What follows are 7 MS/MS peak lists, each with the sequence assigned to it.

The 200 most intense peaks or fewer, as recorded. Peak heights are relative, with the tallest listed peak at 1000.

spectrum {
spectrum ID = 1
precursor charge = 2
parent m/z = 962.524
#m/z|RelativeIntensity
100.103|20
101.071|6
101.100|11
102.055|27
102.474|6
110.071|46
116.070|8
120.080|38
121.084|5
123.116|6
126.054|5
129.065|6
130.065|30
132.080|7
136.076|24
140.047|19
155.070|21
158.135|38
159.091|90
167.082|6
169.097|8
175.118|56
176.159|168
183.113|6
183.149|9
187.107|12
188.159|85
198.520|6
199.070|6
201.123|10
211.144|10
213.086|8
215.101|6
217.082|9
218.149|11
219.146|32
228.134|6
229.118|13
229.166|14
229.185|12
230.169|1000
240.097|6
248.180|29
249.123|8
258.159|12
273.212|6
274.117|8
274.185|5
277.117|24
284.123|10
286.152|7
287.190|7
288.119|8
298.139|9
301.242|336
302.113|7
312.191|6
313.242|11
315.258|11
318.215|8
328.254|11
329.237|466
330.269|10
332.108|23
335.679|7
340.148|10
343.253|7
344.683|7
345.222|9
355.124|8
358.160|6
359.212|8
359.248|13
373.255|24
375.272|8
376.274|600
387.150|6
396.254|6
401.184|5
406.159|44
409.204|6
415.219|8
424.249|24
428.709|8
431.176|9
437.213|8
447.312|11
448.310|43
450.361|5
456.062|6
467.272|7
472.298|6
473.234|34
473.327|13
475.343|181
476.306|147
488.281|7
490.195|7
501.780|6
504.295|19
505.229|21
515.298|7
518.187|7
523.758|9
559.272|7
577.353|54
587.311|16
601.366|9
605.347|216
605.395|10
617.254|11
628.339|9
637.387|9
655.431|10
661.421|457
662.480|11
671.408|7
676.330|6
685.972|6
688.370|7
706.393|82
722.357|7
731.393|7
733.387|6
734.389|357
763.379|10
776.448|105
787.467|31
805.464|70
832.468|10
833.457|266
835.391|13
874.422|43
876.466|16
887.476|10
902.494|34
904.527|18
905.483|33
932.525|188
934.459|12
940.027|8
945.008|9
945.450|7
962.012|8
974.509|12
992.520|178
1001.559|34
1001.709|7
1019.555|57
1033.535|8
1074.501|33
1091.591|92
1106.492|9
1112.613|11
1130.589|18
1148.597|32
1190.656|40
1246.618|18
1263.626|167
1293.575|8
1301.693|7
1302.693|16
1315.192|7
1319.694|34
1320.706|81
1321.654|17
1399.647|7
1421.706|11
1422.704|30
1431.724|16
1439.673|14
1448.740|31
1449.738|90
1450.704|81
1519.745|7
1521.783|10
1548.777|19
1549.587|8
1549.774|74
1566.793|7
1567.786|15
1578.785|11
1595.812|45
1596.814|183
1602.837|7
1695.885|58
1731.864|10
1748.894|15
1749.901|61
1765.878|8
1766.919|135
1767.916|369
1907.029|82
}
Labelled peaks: 102.055 [E immonium], 120.080 [F immonium], 121.084 [F immonium+i], 159.091 [W immonium], 169.097 [int. VS-H2O], 187.107 [int. VS], 199.070 [int. SE-H2O], 201.123 [int. EV-CO], 217.082 [int. SE], 229.118 [int. EV], 230.169 [whole tag], 249.123 [int. FE-CO], 258.159 [int. WV-CO], 274.117 [int. DW-CO], 277.117 [int. FE], 286.152 [int. WV], 301.242 [a1], 302.113 [int. DW], 329.237 [b1], 332.108 [int. SED], 340.148 [int. EEV-H2O], 358.160 [int. EEV], 359.248 [y1-NH3], 376.274 [y1], 406.159 [int. FEE], 415.219 [int. EVVS], 431.176 [int. VSED], 448.310 [a2], 475.343 [y2], 476.306 [b2], 505.229 [int. FEEV], 518.187 [int. SEDW], 577.353 [a3], 605.347 [b3], 661.421 [y3], 706.393 [a4], 734.389 [b4], 776.448 [y4], 805.464 [a5], 833.457 [b5], 887.476 [y5-H2O], 904.527 [a6], 905.483 [y5], 932.525 [b6], 974.509 [y6-H2O], 992.520 [y6], 1019.555 [b7], 1091.591 [y7], 1130.589 [b8-H2O], 1148.597 [b8], 1190.656 [y8], 1263.626 [b9], 1301.693 [y9-H2O], 1319.694 [y9], 1431.724 [y10-NH3], 1448.740 [y10], 1548.777 [b11], 1578.785 [y11-NH3], 1595.812 [y11]
Proposed sequence: [+229.1629]-VFEEVVSEDWVK[+229.1629]
Confidence: 0.99
Modifications: a TMT 6/10/11-plex tag on the N-terminus and a TMT 6/10/11-plex tag on K12
Share of listed intensity explained: 66%
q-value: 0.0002
Observed mass: 1923.033 Da

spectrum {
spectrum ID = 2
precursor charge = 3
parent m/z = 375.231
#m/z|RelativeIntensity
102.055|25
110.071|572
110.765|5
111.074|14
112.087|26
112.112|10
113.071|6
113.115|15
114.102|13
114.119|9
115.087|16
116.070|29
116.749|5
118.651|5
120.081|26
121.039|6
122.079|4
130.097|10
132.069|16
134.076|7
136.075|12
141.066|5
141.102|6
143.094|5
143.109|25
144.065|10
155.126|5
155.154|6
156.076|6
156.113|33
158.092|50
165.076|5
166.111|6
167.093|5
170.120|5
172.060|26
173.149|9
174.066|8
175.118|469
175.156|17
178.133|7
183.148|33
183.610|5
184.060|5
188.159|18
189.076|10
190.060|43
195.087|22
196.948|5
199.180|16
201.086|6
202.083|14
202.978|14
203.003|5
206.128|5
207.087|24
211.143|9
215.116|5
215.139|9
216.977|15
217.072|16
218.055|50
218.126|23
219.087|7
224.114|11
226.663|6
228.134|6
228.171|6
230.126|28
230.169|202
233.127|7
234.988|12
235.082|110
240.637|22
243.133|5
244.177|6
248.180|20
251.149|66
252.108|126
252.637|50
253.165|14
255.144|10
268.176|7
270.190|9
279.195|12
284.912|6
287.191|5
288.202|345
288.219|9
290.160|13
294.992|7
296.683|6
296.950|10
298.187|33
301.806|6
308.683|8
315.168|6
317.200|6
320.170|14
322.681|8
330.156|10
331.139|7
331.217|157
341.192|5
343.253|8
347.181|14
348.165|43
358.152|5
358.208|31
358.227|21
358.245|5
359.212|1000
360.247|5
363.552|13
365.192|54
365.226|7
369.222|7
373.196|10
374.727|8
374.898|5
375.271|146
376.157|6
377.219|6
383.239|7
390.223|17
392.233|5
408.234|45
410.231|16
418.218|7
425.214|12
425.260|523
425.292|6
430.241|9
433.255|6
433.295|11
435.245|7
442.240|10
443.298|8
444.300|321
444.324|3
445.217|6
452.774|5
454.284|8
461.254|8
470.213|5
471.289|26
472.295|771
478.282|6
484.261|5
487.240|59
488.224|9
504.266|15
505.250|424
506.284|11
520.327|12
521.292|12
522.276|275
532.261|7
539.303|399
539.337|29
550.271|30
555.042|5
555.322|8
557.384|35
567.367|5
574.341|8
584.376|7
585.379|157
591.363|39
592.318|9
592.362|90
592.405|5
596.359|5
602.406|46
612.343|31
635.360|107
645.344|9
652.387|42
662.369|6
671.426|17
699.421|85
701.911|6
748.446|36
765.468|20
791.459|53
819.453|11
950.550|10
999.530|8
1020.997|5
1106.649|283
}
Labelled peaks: 102.055 [E immonium], 110.071 [H immonium], 111.074 [H immonium+i], 112.087 [R-NH3 immonium], 158.092 [y1-NH3], 175.118 [y1], 224.114 [int. NH-CO], 228.134 [int. IN], 230.169 [whole tag], 251.149 [int. HI], 252.108 [int. NH], 270.190 [y2-H2O], 288.202 [y2], 331.217 [a1], 359.212 [b1], 365.192 [int. INH], 383.239 [y6(2+)], 408.234 [y3-NH3], 410.231 [b5-NH3(2+)], 425.260 [y3], 444.300 [a2], 454.284 [b2-H2O], 472.295 [b2], 521.292 [y4-H2O], 522.276 [y4-NH3], 539.303 [y4], 557.384 [a3], 567.367 [b3-H2O], 585.379 [b3], 635.360 [y5-NH3], 652.387 [y5], 671.426 [a4], 699.421 [b4], 748.446 [y6-NH3], 765.468 [y6], 819.453 [b5-NH3]
Proposed sequence: [+229.1629]-EIINHIR
Confidence: 0.99
Modifications: a TMT 6/10/11-plex tag on the N-terminus
Share of listed intensity explained: 67%
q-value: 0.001
Observed mass: 1122.671 Da

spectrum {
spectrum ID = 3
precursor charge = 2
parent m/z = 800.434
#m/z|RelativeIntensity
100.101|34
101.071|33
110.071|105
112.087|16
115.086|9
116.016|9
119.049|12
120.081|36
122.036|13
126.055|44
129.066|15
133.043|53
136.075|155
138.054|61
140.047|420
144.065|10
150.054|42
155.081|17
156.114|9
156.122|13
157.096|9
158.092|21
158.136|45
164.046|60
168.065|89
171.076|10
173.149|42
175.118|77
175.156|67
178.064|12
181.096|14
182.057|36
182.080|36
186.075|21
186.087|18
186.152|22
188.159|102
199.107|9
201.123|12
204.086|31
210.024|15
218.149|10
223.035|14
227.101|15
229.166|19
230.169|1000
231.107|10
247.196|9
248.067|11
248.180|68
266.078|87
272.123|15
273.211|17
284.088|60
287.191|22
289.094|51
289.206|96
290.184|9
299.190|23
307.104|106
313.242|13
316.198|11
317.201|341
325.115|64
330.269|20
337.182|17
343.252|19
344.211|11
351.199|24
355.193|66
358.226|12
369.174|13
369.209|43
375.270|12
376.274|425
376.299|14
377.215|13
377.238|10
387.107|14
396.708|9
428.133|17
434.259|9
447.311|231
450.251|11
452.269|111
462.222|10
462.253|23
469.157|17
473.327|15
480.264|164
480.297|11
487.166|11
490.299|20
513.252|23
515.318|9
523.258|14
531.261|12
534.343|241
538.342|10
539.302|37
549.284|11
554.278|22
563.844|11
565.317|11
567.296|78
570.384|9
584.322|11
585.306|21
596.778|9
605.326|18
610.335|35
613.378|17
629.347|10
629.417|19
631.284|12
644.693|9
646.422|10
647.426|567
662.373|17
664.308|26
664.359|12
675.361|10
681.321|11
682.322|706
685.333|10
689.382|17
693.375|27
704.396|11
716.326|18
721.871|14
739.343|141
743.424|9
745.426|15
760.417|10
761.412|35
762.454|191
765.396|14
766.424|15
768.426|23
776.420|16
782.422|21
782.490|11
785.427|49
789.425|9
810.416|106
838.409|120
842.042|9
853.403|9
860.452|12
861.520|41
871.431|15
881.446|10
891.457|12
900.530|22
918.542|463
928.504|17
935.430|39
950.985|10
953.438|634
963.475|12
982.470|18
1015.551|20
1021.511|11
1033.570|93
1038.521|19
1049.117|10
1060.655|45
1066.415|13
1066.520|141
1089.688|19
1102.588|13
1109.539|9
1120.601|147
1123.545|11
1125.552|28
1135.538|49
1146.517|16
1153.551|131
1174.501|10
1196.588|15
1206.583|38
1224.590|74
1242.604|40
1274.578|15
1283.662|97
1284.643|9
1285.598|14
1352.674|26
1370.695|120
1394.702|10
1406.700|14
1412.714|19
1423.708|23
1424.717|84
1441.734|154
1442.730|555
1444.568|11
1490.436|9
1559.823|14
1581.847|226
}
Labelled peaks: 136.075 [Y immonium], 157.096 [int. GV], 201.123 [int. LS], 230.169 [whole tag], 272.123 [int. DGV], 289.206 [a1], 317.201 [b1], 376.274 [y1], 447.311 [y2], 452.269 [a2], 462.253 [b2-H2O], 480.264 [b2], 534.343 [y3], 539.302 [a3], 549.284 [b3-H2O], 567.296 [b3], 629.417 [y4-H2O], 647.426 [y4], 664.308 [b4-H2O], 682.322 [b4], 739.343 [b5], 745.426 [y5-NH3], 762.454 [y5], 810.416 [a6], 838.409 [b6], 861.520 [y6], 900.530 [y7-H2O], 918.542 [y7], 935.430 [b7-H2O], 953.438 [b7], 1015.551 [y8-H2O], 1033.570 [y8], 1038.521 [a8], 1066.520 [b8], 1102.588 [y9-H2O], 1120.601 [y9], 1125.552 [a9], 1135.538 [b9-H2O], 1153.551 [b9], 1196.588 [a10], 1206.583 [b10-H2O], 1224.590 [b10], 1283.662 [y10]
Proposed sequence: [+229.1629]-SYSDGVDLSAK[+229.1629]
Confidence: 0.99
Modifications: a TMT 6/10/11-plex tag on the N-terminus and a TMT 6/10/11-plex tag on K11
Share of listed intensity explained: 58%
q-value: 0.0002
Observed mass: 1598.853 Da

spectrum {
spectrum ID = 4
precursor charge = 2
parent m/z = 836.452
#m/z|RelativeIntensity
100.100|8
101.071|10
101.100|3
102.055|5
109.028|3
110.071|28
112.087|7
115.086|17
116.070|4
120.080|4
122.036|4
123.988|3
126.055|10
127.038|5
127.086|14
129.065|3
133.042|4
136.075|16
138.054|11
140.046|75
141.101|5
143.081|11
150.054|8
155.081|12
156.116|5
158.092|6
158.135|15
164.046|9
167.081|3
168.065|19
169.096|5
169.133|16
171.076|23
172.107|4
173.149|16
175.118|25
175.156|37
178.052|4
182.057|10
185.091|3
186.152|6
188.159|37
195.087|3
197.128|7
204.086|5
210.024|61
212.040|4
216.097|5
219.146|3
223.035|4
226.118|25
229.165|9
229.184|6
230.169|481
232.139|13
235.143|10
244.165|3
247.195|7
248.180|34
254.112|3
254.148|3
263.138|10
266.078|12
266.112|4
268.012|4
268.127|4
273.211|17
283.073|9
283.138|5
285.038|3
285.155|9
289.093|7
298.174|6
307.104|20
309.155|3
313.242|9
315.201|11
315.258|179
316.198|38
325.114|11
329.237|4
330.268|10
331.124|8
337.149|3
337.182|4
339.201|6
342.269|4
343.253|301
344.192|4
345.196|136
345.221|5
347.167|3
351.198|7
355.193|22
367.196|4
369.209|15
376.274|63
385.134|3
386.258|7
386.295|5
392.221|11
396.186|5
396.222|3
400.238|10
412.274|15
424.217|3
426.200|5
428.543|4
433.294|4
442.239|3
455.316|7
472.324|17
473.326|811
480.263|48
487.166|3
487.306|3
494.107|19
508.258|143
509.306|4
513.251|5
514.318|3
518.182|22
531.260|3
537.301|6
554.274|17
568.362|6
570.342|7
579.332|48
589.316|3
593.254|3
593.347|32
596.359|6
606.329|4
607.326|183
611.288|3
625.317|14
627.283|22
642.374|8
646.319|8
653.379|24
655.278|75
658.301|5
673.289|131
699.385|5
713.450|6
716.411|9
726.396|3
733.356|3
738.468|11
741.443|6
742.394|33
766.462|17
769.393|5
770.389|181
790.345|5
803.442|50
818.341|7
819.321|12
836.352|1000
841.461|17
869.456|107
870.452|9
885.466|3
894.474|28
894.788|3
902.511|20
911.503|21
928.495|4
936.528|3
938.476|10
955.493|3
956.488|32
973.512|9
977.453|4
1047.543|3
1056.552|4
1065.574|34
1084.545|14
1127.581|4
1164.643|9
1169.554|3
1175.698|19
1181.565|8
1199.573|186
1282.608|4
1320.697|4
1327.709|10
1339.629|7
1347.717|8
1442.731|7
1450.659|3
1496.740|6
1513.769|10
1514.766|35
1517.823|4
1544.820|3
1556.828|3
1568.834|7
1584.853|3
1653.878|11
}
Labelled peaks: 101.071 [Q immonium], 136.075 [Y immonium], 216.097 [int. SQ], 230.169 [whole tag], 235.143 [int. YV-CO], 263.138 [int. YV], 331.124 [int. SQD], 345.196 [b1], 376.274 [y1], 426.200 [int. YVY], 455.316 [y2-H2O], 473.326 [y2], 480.263 [a2], 508.258 [b2], 570.342 [y3-H2O], 579.332 [a3], 589.316 [b3-H2O], 607.326 [b3], 699.385 [y4-NH3], 716.411 [y4], 742.394 [a4], 770.389 [b4], 803.442 [y5], 841.461 [a5], 869.456 [b5], 902.511 [y6], 928.495 [a6], 938.476 [b6-H2O], 956.488 [b6], 1056.552 [a7], 1065.574 [y7], 1084.545 [b7], 1164.643 [y8], 1181.565 [b8-H2O], 1199.573 [b8], 1327.709 [y9]
Proposed sequence: [+229.1629]-DYVYVSQDPK[+229.1629]
Confidence: 0.99
Modifications: a TMT 6/10/11-plex tag on the N-terminus and a TMT 6/10/11-plex tag on K10
Share of listed intensity explained: 46%
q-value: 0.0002
Observed mass: 1670.889 Da

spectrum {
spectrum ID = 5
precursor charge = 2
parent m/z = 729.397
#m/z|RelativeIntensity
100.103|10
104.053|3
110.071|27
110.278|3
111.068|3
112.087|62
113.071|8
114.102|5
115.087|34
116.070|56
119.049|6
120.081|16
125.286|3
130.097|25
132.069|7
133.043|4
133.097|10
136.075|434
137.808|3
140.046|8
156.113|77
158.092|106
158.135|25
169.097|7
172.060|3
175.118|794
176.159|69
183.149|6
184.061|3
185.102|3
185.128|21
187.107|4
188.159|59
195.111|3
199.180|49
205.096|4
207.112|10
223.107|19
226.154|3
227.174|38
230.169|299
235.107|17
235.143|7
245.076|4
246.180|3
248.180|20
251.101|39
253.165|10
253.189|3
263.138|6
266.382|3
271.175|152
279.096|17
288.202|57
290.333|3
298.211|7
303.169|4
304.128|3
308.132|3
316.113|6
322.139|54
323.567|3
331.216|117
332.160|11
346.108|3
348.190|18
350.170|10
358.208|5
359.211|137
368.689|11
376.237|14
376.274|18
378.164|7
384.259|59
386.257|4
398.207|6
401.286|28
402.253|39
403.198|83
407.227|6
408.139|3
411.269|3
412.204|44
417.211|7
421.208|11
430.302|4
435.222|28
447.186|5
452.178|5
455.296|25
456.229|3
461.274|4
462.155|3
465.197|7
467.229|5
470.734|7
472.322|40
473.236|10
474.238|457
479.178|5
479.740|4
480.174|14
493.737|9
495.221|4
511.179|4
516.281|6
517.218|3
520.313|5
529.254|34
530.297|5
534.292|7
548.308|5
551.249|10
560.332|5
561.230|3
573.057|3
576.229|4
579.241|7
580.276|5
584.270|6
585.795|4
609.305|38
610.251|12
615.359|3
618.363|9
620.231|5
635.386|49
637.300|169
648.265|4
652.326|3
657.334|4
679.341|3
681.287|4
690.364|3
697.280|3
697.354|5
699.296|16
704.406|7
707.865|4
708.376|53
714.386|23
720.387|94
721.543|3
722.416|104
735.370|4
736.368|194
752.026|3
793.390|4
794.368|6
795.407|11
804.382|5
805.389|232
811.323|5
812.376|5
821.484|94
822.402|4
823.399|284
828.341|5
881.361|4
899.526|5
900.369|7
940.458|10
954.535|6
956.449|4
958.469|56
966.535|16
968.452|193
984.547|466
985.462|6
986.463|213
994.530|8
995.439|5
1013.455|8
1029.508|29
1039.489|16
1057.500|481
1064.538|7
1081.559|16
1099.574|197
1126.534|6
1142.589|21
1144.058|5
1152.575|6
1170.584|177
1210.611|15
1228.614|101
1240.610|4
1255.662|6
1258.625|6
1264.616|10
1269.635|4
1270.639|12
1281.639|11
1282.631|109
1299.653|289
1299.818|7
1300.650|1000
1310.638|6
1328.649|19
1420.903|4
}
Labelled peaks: 112.087 [R-NH3 immonium], 136.075 [Y immonium], 158.092 [y1-NH3], 169.097 [int. VS-H2O], 175.118 [y1], 185.128 [int. AL], 187.107 [int. VS], 199.180 [int. LL-CO], 207.112 [int. YA-CO], 223.107 [int. SY-CO], 227.174 [int. LL], 230.169 [whole tag], 235.107 [int. YA], 235.143 [int. YV-CO], 251.101 [int. SY], 263.138 [int. YV], 271.175 [y2-NH3], 279.096 [int. DY], 288.202 [y2], 298.211 [int. ALL], 304.128 [int. SYA-H2O], 322.139 [int. SYA], 331.216 [a1], 332.160 [int. YVS-H2O], 348.190 [int. YAL], 350.170 [int. YVS], 359.211 [b1], 378.164 [int. DYV], 384.259 [y3-NH3], 401.286 [y3], 421.208 [int. VSYA], 435.222 [int. SYAL], 455.296 [y4-NH3], 456.229 [b2-H2O], 461.274 [int. YALL], 465.197 [int. DYVS], 472.322 [y4], 474.238 [b2], 609.305 [a3], 618.363 [y5-NH3], 635.386 [y5], 637.300 [b3], 704.406 [y6-H2O], 708.376 [a4], 720.387 [prec-H2O(2+)], 722.416 [y6], 736.368 [b4], 795.407 [a5], 805.389 [b5-H2O], 821.484 [y7], 823.399 [b5], 958.469 [a6], 966.535 [y8-H2O], 968.452 [b6-H2O], 984.547 [y8], 986.463 [b6], 1029.508 [a7], 1039.489 [b7-H2O], 1057.500 [b7], 1081.559 [y9-H2O], 1099.574 [y9], 1142.589 [a8], 1152.575 [b8-H2O], 1170.584 [b8]
Proposed sequence: [+229.1629]-EDYVSYALLR
Confidence: 0.99
Modifications: a TMT 6/10/11-plex tag on the N-terminus
Share of listed intensity explained: 69%
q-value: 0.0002
Observed mass: 1456.779 Da

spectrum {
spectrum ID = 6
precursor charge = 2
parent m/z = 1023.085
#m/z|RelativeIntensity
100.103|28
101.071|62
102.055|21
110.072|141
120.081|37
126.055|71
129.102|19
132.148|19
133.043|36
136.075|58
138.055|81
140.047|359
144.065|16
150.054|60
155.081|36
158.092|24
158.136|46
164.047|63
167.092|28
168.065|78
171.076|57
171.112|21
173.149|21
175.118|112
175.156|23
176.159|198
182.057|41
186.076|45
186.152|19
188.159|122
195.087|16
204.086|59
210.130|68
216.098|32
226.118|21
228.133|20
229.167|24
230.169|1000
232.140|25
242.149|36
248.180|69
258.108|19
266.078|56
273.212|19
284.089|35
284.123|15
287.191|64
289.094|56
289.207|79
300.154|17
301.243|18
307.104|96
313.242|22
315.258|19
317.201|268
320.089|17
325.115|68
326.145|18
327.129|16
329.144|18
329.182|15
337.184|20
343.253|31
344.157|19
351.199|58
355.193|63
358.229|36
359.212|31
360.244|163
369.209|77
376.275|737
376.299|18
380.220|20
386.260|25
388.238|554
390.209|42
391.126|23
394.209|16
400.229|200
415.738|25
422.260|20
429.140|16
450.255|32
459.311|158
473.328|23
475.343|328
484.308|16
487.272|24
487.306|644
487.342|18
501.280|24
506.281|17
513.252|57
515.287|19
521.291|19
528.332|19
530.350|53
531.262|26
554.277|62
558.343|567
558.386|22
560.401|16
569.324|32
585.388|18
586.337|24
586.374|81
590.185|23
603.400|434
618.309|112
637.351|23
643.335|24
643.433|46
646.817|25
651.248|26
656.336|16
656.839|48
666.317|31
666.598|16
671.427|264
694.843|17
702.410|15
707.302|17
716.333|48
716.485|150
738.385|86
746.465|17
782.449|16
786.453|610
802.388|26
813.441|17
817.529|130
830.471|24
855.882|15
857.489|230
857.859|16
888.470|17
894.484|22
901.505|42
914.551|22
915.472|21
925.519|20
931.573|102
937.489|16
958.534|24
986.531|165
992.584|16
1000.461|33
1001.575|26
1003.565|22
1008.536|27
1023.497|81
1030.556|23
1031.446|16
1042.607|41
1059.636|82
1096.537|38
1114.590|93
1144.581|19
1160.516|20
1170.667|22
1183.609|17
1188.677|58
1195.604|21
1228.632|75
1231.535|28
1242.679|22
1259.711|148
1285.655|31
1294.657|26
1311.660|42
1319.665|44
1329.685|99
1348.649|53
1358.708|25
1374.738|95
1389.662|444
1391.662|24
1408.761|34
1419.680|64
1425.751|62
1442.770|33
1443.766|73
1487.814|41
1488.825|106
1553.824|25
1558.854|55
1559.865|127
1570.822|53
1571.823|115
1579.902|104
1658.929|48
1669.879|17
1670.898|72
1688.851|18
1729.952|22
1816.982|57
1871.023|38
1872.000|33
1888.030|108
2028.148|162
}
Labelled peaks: 101.071 [Q immonium], 102.055 [E immonium], 171.112 [int. AV], 216.098 [int. NT], 228.133 [int. QV], 230.169 [whole tag], 242.149 [int. IQ], 258.108 [int. EQ], 289.207 [a1], 300.154 [int. ALD], 317.201 [b1], 326.145 [int. QNT-H2O], 329.144 [int. AEQ], 329.182 [int. NTI], 344.157 [int. QNT], 360.244 [a2], 376.275 [y1], 388.238 [b2], 459.311 [a3], 475.343 [y2], 487.306 [b3], 530.350 [a4], 558.343 [b4], 585.388 [y3-H2O], 586.374 [y3-NH3], 603.400 [y3], 643.433 [a5], 671.427 [b5], 716.485 [y4], 786.453 [b6], 817.529 [y5], 857.489 [b7], 914.551 [y6-NH3], 931.573 [y6], 958.534 [a8], 986.531 [b8], 1042.607 [y7-NH3], 1059.636 [y7], 1114.590 [b9], 1170.667 [y8-H2O], 1188.677 [y8], 1228.632 [b10], 1242.679 [y9-NH3], 1259.711 [y9], 1311.660 [b11-H2O], 1329.685 [b11], 1374.738 [y10], 1442.770 [b12], 1487.814 [y11], 1558.854 [y12], 1570.822 [b13], 1669.879 [b14]
Proposed sequence: [+229.1629]-SAVALDAEQNTIQVK[+229.1629]
Confidence: 0.99
Modifications: a TMT 6/10/11-plex tag on the N-terminus and a TMT 6/10/11-plex tag on K15
Share of listed intensity explained: 54%
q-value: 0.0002
Observed mass: 2044.155 Da

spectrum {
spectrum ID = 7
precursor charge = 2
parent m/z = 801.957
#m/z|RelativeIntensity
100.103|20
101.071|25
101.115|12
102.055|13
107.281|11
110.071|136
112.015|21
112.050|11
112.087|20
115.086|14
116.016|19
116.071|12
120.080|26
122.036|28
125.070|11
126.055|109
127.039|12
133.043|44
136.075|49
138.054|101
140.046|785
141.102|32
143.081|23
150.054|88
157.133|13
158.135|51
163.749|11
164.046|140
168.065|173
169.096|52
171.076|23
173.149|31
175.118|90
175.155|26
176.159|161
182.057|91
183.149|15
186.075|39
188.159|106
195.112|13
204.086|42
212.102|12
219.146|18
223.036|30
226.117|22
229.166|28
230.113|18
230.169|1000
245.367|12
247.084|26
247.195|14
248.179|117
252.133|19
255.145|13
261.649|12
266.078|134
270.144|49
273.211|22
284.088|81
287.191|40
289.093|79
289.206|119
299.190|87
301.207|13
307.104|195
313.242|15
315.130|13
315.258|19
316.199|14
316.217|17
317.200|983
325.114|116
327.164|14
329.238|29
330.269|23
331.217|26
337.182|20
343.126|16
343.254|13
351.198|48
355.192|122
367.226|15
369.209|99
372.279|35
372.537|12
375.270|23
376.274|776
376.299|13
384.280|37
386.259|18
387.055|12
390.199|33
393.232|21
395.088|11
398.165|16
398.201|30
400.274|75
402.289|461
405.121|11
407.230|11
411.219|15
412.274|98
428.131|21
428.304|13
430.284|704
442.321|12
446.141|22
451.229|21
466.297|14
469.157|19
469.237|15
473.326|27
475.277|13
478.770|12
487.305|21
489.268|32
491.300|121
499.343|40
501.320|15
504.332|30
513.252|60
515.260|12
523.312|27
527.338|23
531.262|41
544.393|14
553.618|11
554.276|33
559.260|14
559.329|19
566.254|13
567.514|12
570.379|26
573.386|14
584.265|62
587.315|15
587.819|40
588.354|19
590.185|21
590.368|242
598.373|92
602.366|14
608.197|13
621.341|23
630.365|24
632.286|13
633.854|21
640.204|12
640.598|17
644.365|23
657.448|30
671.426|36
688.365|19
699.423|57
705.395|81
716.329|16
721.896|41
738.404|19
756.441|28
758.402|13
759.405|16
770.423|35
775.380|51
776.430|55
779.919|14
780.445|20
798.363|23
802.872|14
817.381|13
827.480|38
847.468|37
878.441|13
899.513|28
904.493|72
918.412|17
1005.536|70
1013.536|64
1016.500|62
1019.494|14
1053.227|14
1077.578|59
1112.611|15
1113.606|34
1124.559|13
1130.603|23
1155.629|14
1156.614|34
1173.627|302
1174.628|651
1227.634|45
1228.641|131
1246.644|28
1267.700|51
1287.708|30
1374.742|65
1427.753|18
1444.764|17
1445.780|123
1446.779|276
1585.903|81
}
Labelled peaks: 212.102 [int. ATG-H2O], 230.113 [int. ATG], 230.169 [whole tag], 252.133 [int. PAT-H2O], 270.144 [int. PAT], 289.206 [a1], 315.130 [int. GAAD], 317.200 [b1], 327.164 [int. PATG], 376.274 [y1], 398.201 [int. PATGA], 402.289 [a2], 412.274 [b2-H2O], 430.284 [b2], 469.237 [int. PATGAA], 491.300 [y2], 499.343 [a3], 527.338 [b3], 570.379 [a4], 587.315 [y10(2+)], 590.368 [y3], 598.373 [b4], 671.426 [a5], 688.365 [y4-NH3], 699.423 [b5], 705.395 [y4], 756.441 [b6], 759.405 [y5-NH3], 776.430 [y5], 827.480 [b7], 847.468 [y6], 904.493 [y7], 1005.536 [y8], 1013.536 [b9], 1112.611 [b10], 1173.627 [y10], 1227.634 [b11]
Proposed sequence: [+229.1629]-SIPATGAADVDK[+229.1629]
Confidence: 0.99
Modifications: a TMT 6/10/11-plex tag on the N-terminus and a TMT 6/10/11-plex tag on K12
Share of listed intensity explained: 44%
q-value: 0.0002
Observed mass: 1601.899 Da

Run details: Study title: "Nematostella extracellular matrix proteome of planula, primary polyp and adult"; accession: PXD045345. Sample source (organism): Nematostella vectensis. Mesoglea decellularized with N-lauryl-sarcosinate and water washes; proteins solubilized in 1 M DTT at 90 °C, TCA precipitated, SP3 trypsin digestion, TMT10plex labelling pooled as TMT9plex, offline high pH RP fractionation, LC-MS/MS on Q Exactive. The proteins were cleaved with trypsin. Data acquired on Q Exactive.